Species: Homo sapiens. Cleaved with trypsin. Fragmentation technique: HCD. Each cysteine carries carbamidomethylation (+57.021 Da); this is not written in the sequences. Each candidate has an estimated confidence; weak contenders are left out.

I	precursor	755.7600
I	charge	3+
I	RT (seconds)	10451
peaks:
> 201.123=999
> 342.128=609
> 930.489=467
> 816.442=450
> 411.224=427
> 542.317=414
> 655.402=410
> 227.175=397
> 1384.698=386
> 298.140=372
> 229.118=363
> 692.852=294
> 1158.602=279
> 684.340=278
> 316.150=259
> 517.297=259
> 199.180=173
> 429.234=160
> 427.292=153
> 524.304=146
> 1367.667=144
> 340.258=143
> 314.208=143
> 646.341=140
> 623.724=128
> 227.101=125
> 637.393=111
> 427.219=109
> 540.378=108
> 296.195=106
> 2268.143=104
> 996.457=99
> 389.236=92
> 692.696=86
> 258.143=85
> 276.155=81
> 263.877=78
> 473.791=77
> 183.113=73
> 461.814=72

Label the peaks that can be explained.
276.16: y2 +EK
389.24: y3 +L
517.30: y4 +Q
646.34: y5 +E
816.44: y7 +GL
930.49: y8 +N
1158.60: y10 +DI
1384.70: y12 +PE
692.85: y12²⁺
229.12: b2 +DL
316.15: b3 +S
429.23: b4 +L
542.32: b5 +L
655.40: b6 +I
258.14: y2-H2O
1367.67: y12-NH3
684.34: y12-NH3²⁺
298.14: b3-H2O
411.22: b4-H2O
524.30: b5-H2O
637.39: b6-H2O
201.12: a2
199.18: internal LL-CO
227.10: internal PE
227.18: internal LL
296.20: internal LSL-H2O
314.21: internal LSL
340.26: internal LLI
342.13: internal PED
427.29: internal LSLL

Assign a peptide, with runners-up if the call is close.
- DLSLLILLPEDINGLEQLEK: 0.99

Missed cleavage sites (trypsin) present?
None were missed.

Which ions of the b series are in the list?
b2, b3, b4, b5 and b6.

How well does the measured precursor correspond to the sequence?
Calculated m/z: 755.7578; error: +2.9 ppm.

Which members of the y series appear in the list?
y2, y3, y4, y5, y7, y8, y10 and y12.